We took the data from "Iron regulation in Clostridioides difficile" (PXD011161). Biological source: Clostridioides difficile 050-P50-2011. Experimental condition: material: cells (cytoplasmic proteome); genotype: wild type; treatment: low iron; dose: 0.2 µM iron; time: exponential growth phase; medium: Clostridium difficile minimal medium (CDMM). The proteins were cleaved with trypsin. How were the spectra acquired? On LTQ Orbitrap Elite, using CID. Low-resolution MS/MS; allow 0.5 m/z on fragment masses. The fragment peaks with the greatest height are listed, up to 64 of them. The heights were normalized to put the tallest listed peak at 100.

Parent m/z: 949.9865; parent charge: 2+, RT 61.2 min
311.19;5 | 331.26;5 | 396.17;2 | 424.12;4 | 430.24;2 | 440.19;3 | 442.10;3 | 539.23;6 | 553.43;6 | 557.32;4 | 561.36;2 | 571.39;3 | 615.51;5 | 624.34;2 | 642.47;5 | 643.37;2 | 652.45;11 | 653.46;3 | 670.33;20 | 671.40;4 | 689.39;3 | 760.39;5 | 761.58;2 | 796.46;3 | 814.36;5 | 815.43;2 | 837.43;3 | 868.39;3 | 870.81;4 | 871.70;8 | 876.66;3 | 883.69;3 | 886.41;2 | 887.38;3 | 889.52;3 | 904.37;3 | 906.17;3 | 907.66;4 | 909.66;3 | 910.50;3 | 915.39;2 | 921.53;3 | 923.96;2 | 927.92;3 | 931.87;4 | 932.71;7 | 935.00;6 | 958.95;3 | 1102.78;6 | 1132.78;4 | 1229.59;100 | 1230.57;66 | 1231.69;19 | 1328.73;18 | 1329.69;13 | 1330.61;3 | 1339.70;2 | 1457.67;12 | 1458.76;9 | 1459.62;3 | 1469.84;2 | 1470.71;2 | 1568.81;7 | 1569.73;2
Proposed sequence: SAIGIEVPNEEAQMVGVR, 0.99
Calculated monoisotopic mass: 1897.9568 Da
Explained intensity: 67%
Backbone bonds with an ion: 10 of 17
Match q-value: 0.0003
Residues the ladder does not order: S1-I3, G4-I5, P8-E10, G16-R18
Annotated peaks: y11 at 1229.59, y11 isotope at 1230.57, b7 at 670.33, y12 at 1328.73, y12 isotope at 1329.69, y13 at 1457.67, b7-H2O at 652.45, y13 isotope at 1458.76, b15 at 1568.81, b6-H2O at 553.43, y15++ at 814.36, y3 at 331.26, b4-H2O at 311.19, a7 at 642.47, y7 at 760.39, b6 at 571.39, y8 at 889.52, b7-H2O isotope at 653.46, y6 at 689.39, y7 isotope at 761.58, b14 isotope at 1470.71, b15 isotope at 1569.73, b14 at 1469.84, y5 at 561.36, y4 at 430.24